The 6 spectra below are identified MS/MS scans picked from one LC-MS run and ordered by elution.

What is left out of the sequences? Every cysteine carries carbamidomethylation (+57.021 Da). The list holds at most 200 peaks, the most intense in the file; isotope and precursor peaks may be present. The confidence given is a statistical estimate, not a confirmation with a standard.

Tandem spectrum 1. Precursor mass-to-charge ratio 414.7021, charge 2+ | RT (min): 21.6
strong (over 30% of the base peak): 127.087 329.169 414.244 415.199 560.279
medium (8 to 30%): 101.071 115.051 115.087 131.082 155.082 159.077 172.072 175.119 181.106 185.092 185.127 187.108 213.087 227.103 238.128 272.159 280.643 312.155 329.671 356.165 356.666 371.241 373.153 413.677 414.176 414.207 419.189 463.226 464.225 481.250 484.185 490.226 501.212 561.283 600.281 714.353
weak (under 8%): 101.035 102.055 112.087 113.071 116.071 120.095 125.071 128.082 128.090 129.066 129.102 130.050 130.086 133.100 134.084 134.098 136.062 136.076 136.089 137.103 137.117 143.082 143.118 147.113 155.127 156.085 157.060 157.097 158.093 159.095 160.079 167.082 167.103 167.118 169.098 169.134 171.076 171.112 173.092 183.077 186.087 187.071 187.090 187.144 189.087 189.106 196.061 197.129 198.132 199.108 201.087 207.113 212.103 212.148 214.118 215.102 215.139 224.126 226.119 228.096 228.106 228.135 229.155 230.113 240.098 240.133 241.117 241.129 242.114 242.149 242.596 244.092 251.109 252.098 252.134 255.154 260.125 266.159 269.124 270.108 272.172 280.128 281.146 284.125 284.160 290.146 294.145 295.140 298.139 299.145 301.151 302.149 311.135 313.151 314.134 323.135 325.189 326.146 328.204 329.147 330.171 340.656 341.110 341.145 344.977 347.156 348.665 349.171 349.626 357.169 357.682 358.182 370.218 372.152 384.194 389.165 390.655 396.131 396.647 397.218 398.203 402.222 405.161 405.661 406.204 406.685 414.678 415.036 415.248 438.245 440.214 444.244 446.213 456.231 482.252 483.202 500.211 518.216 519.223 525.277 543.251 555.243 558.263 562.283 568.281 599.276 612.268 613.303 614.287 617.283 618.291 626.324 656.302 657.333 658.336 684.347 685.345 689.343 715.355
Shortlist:
#1 (+43.01)-AGPPGGSSR, 0.99
Share of listed intensity explained: 31%
Precursor neutral mass: 827.390 Da
Interpreted peaks:
329.169 → y7²⁺
560.279 → y6
329.671 → y7²⁺ isotope
280.643 → y6²⁺
561.283 → y6 isotope
463.226 → y5
714.353 → y8
115.051 → b1
175.119 → y1
464.225 → y5 isotope
172.072 → b2
657.333 → y7
349.171 → y8-NH3²⁺
357.682 → y8²⁺
269.124 → b3
715.355 → y8 isotope
281.146 → y6²⁺ isotope
406.204 → y4
112.087 → imm R-NH3
158.093 → y1-NH3
330.171 → y7²⁺ 2nd isotope
358.182 → y8²⁺ isotope
252.134 → internal GPP
658.336 → y7 isotope
212.103 → internal PGG
562.283 → y6 2nd isotope
241.129 → a3
543.251 → y6-NH3

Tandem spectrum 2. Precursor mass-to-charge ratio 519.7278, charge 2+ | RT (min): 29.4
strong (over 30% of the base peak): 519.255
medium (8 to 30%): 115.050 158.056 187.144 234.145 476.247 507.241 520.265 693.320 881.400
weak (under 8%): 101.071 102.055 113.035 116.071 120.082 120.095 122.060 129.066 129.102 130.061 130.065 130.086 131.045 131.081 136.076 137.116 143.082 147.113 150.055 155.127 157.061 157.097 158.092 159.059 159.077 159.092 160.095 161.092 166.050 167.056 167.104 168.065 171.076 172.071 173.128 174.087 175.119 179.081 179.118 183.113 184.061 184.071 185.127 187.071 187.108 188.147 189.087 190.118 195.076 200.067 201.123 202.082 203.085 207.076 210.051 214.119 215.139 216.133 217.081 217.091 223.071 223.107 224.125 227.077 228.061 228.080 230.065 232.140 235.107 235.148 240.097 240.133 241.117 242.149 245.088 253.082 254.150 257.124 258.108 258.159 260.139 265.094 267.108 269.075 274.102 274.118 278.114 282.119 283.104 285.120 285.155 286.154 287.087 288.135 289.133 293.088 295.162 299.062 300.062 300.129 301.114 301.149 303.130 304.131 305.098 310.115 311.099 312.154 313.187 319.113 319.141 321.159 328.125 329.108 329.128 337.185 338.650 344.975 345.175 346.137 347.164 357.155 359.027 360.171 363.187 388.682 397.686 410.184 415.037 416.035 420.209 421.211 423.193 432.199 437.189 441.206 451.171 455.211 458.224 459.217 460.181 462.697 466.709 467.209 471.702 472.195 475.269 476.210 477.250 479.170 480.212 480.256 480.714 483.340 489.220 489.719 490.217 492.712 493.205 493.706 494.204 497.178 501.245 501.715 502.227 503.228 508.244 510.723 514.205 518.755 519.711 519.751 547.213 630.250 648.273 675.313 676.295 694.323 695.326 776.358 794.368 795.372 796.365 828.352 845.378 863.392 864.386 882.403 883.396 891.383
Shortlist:
#1 (+43.01)-NSTWSGESK, 0.99
Share of listed intensity explained: 31%
Precursor neutral mass: 1037.441 Da
Interpreted peaks:
693.320 → y6
507.241 → y5
158.056 → b1
881.400 → y8
234.145 → y2
794.368 → y7
420.209 → y4
159.092 → imm W
328.125 → b3-H2O
694.323 → y6 isotope
227.077 → b2-H2O
882.403 → y8 isotope
129.102 → y1-H2O
147.113 → y1
130.061 → a1
245.088 → b2
508.244 → y5 isotope
388.682 → y7-H2O²⁺
329.108 → b3-NH3
795.372 → y7 isotope
130.086 → y1-NH3
432.199 → y8-H2O²⁺
514.205 → b4-H2O
216.133 → y2-H2O
347.164 → y6²⁺
363.187 → y3
346.137 → b3
288.135 → internal TW
510.723 → parent-H2O²⁺
675.313 → y6-H2O
235.148 → y2 isotope
189.087 → internal ST
695.326 → y6 2nd isotope
260.139 → internal TW-CO
863.392 → y8-H2O
776.358 → y7-H2O
161.092 → internal ST-CO
676.295 → y6-NH3
159.077 → internal GE-CO
228.061 → b2-NH3
338.650 → y6-NH3²⁺
421.211 → y4 isotope
460.181 → internal WSGE
345.175 → y3-H2O
171.076 → internal ST-H2O
274.118 → internal WS
160.095 → imm W isotope
274.102 → internal SGE
397.686 → y7²⁺
217.081 → internal ES
102.055 → imm E
329.128 → b3-H2O isotope
441.206 → y8²⁺
159.059 → b1 isotope
187.071 → internal GE
228.080 → b2-H2O isotope
217.091 → a2

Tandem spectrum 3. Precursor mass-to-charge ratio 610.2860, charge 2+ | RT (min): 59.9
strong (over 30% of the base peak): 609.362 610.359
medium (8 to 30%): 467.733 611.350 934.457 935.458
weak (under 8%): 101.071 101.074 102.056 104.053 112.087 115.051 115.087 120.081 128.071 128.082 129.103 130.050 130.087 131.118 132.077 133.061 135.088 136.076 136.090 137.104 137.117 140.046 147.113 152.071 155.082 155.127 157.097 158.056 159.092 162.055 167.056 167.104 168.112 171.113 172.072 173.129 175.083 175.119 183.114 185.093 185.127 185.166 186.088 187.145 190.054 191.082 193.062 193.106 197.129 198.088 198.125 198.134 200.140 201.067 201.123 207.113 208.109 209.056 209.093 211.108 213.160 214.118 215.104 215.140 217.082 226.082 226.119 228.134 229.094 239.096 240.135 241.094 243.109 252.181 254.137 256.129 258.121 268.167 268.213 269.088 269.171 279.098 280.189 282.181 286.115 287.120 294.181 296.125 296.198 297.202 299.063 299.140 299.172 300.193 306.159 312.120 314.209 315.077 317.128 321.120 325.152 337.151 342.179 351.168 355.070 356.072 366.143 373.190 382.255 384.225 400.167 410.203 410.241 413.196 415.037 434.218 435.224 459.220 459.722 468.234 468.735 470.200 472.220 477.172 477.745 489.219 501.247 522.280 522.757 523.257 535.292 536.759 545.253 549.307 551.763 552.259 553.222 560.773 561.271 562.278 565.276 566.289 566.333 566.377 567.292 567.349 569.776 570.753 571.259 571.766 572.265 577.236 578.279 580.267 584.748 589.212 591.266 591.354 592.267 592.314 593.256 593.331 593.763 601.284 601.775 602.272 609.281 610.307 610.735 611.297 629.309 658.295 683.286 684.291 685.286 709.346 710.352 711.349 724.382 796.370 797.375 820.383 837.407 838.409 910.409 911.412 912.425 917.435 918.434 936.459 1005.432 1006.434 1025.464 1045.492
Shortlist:
#1 (+43.01)-NQPQFQQMR, 0.99
Share of listed intensity explained: 26%
Precursor neutral mass: 1218.557 Da
Interpreted peaks:
934.457 → y7
467.733 → y7²⁺
935.458 → y7 isotope
101.071 → imm Q
709.346 → y5
158.056 → b1
286.115 → b2
562.278 → y4
468.234 → y7²⁺ isotope
175.119 → y1
269.088 → b2-NH3
434.218 → y3
936.459 → y7 2nd isotope
306.159 → y2
837.407 → y6
459.220 → y7-NH3²⁺
104.053 → imm M
120.081 → imm F
373.190 → internal PQF
917.435 → y7-NH3
710.352 → y5 isotope
366.143 → b3-NH3
820.383 → y6-NH3
468.735 → y7²⁺ 2nd isotope
258.121 → a2
629.309 → internal PQFQQ
838.409 → y6 isotope
435.224 → y3 isotope
1045.492 → y8-NH3
112.087 → imm R-NH3
545.253 → y4-NH3
501.247 → internal QPQF
459.722 → y7-NH3²⁺ isotope
918.434 → y7-NH3 isotope
287.120 → b2 isotope
711.349 → y5 2nd isotope
601.775 → parent-NH3²⁺
658.295 → b5
601.284 → parent-H2O²⁺

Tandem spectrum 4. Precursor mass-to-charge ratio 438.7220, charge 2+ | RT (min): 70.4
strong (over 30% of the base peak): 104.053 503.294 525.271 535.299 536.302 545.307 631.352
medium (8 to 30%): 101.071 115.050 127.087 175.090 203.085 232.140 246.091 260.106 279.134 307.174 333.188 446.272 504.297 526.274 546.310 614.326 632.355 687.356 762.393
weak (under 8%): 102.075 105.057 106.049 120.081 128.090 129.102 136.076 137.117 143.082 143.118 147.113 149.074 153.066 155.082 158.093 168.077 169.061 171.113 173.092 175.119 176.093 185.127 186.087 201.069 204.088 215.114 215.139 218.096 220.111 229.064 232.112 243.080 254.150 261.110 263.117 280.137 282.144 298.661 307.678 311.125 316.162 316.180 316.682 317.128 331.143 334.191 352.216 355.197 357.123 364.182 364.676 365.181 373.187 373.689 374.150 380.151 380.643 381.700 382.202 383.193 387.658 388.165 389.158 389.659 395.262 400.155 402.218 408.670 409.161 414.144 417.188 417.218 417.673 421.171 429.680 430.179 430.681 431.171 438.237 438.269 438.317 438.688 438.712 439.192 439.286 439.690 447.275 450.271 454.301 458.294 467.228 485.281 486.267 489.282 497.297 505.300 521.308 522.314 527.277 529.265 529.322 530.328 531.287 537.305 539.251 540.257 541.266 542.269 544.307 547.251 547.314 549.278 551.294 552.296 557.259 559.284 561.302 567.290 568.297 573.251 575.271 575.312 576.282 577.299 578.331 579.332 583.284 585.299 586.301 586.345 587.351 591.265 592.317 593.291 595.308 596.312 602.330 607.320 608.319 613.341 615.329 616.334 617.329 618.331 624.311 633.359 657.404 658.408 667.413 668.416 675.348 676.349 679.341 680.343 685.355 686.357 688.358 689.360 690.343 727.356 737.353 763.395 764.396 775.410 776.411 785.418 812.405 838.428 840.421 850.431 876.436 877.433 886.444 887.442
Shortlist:
#1 (+43.01)-AMQGLTGR, 0.99
Share of listed intensity explained: 41%
Precursor neutral mass: 875.429 Da
Interpreted peaks:
503.294 → y5
104.053 → imm M
631.352 → y6
614.326 → y6-NH3
333.188 → y3
307.174 → y6-H2O²⁺
504.297 → y5 isotope
260.106 → internal MQ
101.071 → imm Q
232.140 → y2
762.393 → y7
632.355 → y6 isotope
446.272 → y4
115.050 → b1
246.091 → b2
316.180 → y6²⁺
381.700 → y7²⁺
431.171 → b4
175.119 → y1
373.187 → y7-NH3²⁺
307.678 → y6-H2O²⁺ isotope
615.329 → y6-NH3 isotope
763.395 → y7 isotope
382.202 → y7²⁺ isotope
613.341 → y6-H2O
876.436 → parent
316.162 → y3-NH3
317.128 → internal MQG
218.096 → a2
158.093 → y1-NH3
186.087 → internal QG
374.150 → b3
505.300 → y5 2nd isotope
105.057 → imm M isotope
316.682 → y6²⁺ isotope
447.275 → y4 isotope
633.359 → y6 2nd isotope
334.191 → y3 isotope
877.433 → parent isotope
414.144 → b4-NH3
616.334 → y6-NH3 2nd isotope
357.123 → b3-NH3
261.110 → internal MQ isotope
143.118 → internal GL-CO
215.114 → y2-NH3
232.112 → internal MQ-CO
486.267 → y5-NH3
171.113 → internal GL
102.075 → imm Q isotope
373.689 → y7-NH3²⁺ isotope
485.281 → y5-H2O
764.396 → y7 2nd isotope
215.139 → internal LT

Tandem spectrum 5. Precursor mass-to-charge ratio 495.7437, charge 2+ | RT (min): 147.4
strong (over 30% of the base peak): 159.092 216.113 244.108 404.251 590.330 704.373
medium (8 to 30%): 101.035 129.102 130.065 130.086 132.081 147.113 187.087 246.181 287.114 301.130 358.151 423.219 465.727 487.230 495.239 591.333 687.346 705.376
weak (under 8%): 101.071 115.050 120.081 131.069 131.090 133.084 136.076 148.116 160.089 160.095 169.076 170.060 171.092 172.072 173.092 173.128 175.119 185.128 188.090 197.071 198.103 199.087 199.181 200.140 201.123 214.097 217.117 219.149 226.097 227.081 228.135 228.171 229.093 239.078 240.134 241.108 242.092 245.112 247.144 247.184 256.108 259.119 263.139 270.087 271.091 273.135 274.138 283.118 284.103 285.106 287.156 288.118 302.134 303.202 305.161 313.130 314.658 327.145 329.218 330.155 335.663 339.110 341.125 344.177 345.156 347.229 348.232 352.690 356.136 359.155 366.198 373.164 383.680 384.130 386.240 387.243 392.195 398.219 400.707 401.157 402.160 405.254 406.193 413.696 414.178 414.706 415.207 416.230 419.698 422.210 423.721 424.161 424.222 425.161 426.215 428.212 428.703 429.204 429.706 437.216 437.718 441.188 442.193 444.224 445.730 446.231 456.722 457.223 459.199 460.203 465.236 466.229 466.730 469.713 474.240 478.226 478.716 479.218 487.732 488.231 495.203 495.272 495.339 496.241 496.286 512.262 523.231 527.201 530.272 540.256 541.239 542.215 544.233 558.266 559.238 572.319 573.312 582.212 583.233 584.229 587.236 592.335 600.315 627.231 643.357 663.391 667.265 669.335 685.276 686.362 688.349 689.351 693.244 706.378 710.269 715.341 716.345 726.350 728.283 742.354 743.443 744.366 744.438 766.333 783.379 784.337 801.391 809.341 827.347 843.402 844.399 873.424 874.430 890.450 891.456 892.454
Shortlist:
#1 (+43.01)-GWNWGTVK, 0.99
Share of listed intensity explained: 72%
Precursor neutral mass: 989.473 Da
Interpreted peaks:
159.092 → imm W
704.373 → y6
244.108 → internal WG
590.330 → y5
216.113 → internal WG-CO
404.251 → y4
705.376 → y6 isotope
147.113 → y1
687.346 → y6-NH3
301.130 → internal WN
287.114 → b2
487.230 → parent-NH3²⁺
130.086 → y1-NH3
246.181 → y2
101.035 → b1
129.102 → y1-H2O
591.333 → y5 isotope
358.151 → internal NWG
890.450 → y7
160.095 → imm W isotope
437.216 → y7-NH3²⁺
347.229 → y3
386.240 → y4-H2O
401.157 → b3
245.112 → internal WG isotope
273.135 → internal WN-CO
706.378 → y6 2nd isotope
405.254 → y4 isotope
688.349 → y6-NH3 isotope
891.456 → y7 isotope
445.730 → y7²⁺
459.199 → internal NWGT
686.362 → y6-H2O
487.732 → parent-NH3²⁺ isotope
217.117 → internal WG-CO isotope
259.119 → a2
572.319 → y5-H2O
345.156 → internal WGT
437.718 → y7-NH3²⁺ isotope
587.236 → b4
327.145 → internal WGT-H2O
344.177 → y6-NH3²⁺
288.118 → b2 isotope
873.424 → y7-NH3
302.134 → internal WN isotope
173.128 → internal TV-CO
384.130 → b3-NH3
488.231 → parent-NH3²⁺ 2nd isotope
592.335 → y5 2nd isotope
446.231 → y7²⁺ isotope
373.164 → a3
827.347 → b7-NH3
627.231 → b5-NH3
728.283 → b6-NH3
228.171 → y2-H2O
402.160 → b3 isotope
444.224 → internal WGTV
359.155 → internal NWG isotope
874.430 → y7-NH3 isotope
201.123 → internal TV
689.351 → y6-NH3 2nd isotope
348.232 → y3 isotope
247.184 → y2 isotope
352.690 → y6²⁺
460.203 → internal NWGT isotope
892.454 → y7 2nd isotope
148.116 → y1 isotope
387.243 → y4-H2O isotope
274.138 → internal WN-CO isotope
329.218 → y3-H2O
544.233 → internal WNWG
131.090 → y1-NH3 isotope
559.238 → a4
287.156 → y5-NH3²⁺

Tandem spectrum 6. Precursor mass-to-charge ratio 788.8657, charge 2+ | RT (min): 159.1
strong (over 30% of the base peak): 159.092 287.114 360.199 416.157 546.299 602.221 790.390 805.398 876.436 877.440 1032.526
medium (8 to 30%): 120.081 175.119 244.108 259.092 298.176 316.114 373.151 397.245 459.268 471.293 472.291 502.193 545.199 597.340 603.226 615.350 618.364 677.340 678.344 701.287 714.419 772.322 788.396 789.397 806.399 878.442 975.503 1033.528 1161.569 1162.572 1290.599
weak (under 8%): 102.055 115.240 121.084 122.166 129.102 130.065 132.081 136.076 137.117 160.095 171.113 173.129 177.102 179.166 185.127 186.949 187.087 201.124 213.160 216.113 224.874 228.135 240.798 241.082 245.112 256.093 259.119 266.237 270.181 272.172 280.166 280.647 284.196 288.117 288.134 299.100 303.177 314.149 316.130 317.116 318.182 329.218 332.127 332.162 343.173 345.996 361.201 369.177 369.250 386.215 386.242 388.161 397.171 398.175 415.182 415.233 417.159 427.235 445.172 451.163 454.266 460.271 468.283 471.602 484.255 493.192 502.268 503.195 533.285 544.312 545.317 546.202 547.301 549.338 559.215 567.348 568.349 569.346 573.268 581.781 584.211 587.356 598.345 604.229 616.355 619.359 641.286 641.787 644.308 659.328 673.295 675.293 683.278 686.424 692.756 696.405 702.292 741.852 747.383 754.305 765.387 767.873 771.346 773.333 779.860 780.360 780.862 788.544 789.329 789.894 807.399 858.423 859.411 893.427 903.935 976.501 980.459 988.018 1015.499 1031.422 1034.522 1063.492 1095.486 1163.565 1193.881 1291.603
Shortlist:
#1 (+43.01)-GWEEGVAQMSVGQR, 0.99
Share of listed intensity explained: 70%
Precursor neutral mass: 1575.717 Da
Interpreted peaks:
876.436 → y8
1032.526 → y10
416.157 → b3
602.221 → b5
287.114 → b2
159.092 → imm W
360.199 → y3
877.440 → y8 isotope
805.398 → y7
546.299 → y5
1161.569 → y11
677.340 → y6
1033.528 → y10 isotope
701.287 → b6
316.114 → internal EEG
545.199 → b4
806.399 → y7 isotope
459.268 → y4
975.503 → y9
175.119 → y1
259.092 → internal EE
603.226 → b5 isotope
1162.572 → y11 isotope
678.344 → y6 isotope
878.442 → y8 2nd isotope
502.193 → internal WEEG
1290.599 → y12
772.322 → b7
445.172 → internal WEE
316.130 → internal WE
547.301 → y5 isotope
417.159 → b3 isotope
976.501 → y9 isotope
546.202 → b4 isotope
241.082 → internal EE-H2O
859.411 → y8-NH3
702.292 → b6 isotope
1291.603 → y12 isotope
584.211 → b5-H2O
288.117 → b2 isotope
807.399 → y7 2nd isotope
673.295 → a6
659.328 → y6-H2O
171.113 → internal VA
1031.422 → b9
303.177 → y2
288.134 → internal WE-CO
160.095 → imm W isotope
388.161 → a3
317.116 → internal EEG isotope
361.201 → y3 isotope
102.055 → imm E
683.278 → b6-H2O
858.423 → y8-H2O
503.195 → internal WEEG isotope
779.860 → parent-H2O²⁺
780.360 → parent-H2O²⁺ isotope
1015.499 → y10-NH3
259.119 → a2
415.182 → internal EEGV
780.862 → parent-H2O²⁺ 2nd isotope
343.173 → y3-NH3
604.229 → b5 2nd isotope
460.271 → y4 isotope
228.135 → internal GVA

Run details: Derived from Homo sapiens. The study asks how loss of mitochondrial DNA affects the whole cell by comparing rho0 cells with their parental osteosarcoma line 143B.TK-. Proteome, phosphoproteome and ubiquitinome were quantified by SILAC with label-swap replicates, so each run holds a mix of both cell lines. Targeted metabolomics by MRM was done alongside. Sample conditions: material: cells; strain: 143B.TK- and its rho0 derivative (mixed); method: SILAC labelling, Q Exactive; silac mix: rho0 cells versus parental 143B.TK- cells. Digestion of the proteins employed trypsin. The method of fragmentation was HCD.